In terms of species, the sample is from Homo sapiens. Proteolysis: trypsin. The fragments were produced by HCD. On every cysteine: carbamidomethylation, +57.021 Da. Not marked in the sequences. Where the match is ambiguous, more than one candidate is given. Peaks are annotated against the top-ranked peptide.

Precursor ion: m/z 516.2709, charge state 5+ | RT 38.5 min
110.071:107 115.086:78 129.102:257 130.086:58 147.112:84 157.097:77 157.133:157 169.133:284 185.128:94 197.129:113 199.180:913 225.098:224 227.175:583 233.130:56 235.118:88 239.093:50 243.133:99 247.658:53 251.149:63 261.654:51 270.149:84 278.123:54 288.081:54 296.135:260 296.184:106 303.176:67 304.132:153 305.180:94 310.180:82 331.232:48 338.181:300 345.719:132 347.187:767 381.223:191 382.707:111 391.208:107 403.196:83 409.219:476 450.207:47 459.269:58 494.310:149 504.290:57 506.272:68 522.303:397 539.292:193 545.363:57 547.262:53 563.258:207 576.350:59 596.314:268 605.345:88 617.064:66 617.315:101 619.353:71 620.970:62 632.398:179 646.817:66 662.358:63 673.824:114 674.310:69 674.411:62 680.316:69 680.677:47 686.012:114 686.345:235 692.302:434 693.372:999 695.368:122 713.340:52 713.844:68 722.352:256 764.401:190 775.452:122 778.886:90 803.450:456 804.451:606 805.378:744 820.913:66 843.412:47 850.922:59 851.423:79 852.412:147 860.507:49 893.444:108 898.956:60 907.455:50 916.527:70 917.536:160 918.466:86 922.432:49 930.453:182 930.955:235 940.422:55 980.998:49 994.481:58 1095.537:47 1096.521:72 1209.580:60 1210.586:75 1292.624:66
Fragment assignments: 693.372 is y7; 347.187 is y7^2; 409.219 is b4; 522.303 is b5; 338.181 is y7-H2O^2; 169.133 is internal-PV-CO; 596.314 is y6; 296.135 is internal-ASH; 129.102 is y1-H2O; 722.352 is y14^2; 686.345 is y20^3 13C; 930.955 is y18^2 13C; 225.098 is internal-SH; 539.292 is y5; 381.223 is a4; 764.401 is y8; 930.453 is y18^2; 157.133 is a2; 304.132 is internal-GVM[Oxidation]; 494.310 is a5; 852.412 is y16^2; 775.452 is b8; 686.012 is y20^3; 673.824 is y13^2; 197.129 is internal-PV; 382.707 is y8^2; 893.444 is y9; 110.071 is H immonium; 391.208 is b4-H2O; 305.180 is y3; 185.128 is b2; 778.886 is y15^2; 235.118 is internal-PH; 270.149 is y5^2; 147.112 is y1; 310.180 is b6^2; 157.097 is internal-VG; 1210.586 is y12 13C; 619.353 is b6; 713.844 is y14-NH3^2; 251.149 is internal-HL; 1209.580 is y12; 898.956 is b17-NH3^2; 130.086 is y1-NH3; 994.481 is y10; 504.290 is b5-H2O; 278.123 is internal-ASH-H2O; 547.262 is internal-PGPHSA; 713.340 is y14-H2O^2; 261.654 is b5^2; 907.455 is b17^2; 843.412 is y16-H2O^2; 450.207 is internal-PHNT; 1095.537 is y11
Peptide call: LASHLPVGVM[Oxidation]LPHNTTEAPGPHSAK
Chance of being right: 99%
Next best: none found
PTMs: oxidation on M10
Chemical formula: C113H181N33O34S
Bonds covered: 20 of 24
Protein match: Zinc finger C2HC domain-containing protein 1C (ZC2HC1C, Q53FD0)
Protein's organism: Homo sapiens
Measured neutral mass: 2576.318 Da